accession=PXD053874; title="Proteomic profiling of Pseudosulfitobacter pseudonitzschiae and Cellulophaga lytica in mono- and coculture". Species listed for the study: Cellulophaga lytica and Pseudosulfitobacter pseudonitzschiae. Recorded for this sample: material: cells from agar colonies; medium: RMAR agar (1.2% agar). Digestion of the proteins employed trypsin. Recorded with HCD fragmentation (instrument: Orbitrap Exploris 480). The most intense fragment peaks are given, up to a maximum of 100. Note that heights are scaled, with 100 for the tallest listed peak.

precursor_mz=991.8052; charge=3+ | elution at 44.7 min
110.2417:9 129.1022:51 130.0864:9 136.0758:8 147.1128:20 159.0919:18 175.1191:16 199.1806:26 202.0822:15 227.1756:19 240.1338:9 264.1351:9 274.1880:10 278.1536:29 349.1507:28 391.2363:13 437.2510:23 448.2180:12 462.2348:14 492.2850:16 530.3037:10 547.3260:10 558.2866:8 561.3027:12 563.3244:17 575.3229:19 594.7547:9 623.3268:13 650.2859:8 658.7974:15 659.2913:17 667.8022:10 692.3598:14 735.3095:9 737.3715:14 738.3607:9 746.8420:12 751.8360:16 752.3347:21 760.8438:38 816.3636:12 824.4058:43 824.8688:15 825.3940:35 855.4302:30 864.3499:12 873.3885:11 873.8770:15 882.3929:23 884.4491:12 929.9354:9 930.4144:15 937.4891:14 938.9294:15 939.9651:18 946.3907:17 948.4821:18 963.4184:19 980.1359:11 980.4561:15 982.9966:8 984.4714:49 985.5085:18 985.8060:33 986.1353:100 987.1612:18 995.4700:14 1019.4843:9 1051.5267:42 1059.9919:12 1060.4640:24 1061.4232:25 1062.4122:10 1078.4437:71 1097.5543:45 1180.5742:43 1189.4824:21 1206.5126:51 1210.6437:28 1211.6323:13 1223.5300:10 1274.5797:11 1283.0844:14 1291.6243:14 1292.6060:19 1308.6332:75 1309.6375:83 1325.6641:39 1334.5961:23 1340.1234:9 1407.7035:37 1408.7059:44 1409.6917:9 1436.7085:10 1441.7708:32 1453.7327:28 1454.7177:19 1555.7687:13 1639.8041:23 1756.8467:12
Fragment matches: 147.1128 y1, 278.1536 y2, 391.2363 y3, 492.2850 y4, 563.3244 y5, 692.3598 y6, 855.4302 y7, 984.4714 y8, 1097.5543 y9, 1210.6437 y10, 1325.6641 y11, 1453.7327 y12, 1639.8041 y13, 884.4491 y14(2+), 948.4821 y15(2+), 349.1507 b3, 735.3095 b6, 864.3499 b7, 963.4184 b8, 1078.4437 b9, 1206.5126 b10, 1334.5961 b11, 667.8022 b11(2+), 760.8438 b12(2+), 824.8688 b13(2+), 882.3929 b14(2+), 938.9294 b15(2+), 995.4700 b16(2+), 1059.9919 b17(2+), 129.1022 y1-H2O, 130.0864 y1-NH3, 1308.6332 y11-NH3, 1436.7085 y12-NH3, 939.9651 y15-NH3(2+), 946.3907 b8-NH3, 1061.4232 b9-NH3, 1189.4824 b10-NH3, 594.7547 b10-H2O(2+), 658.7974 b11-H2O(2+), 659.2913 b11-NH3(2+), 751.8360 b12-H2O(2+), 752.3347 b12-NH3(2+), 816.3636 b13-NH3(2+), 873.3885 b14-H2O(2+), 873.8770 b14-NH3(2+), 930.4144 b15-NH3(2+), 1283.0844 b21-H2O(2+), 1340.1234 b22-NH3(2+), 264.1351 a2, 985.8060 prec-H2O(3+), 986.1353 prec-NH3(3+), 136.0758 Y immonium, 159.0919 W immonium, 1309.6375 y11-NH3 iso1
Putative peptide: QYGDRDEVDQKWQDLLEYEATLMK
Match probability: 99%
Mods: none
Chemical formula: C130H197N33O45S
Theoretical neutral mass: 2972.3862 Da
Intensity explained: 63%
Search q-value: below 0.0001
Protein's organism: Cellulophaga lytica
Order not fixed by the main ion series: Q1-G3, D4-D6
Probably mixed in: LISNFVQENLSNWYVR (2+, m/z 991.51): 175.1191 y1, 227.1756 b2, 274.1880 y2, 437.2510 y3, 575.3229 b5, 623.3268 y4, 737.3715 y5, 824.4058 y6, 937.4891 y7, 1051.5267 y8, 1180.5742 y9, 1407.7035 y11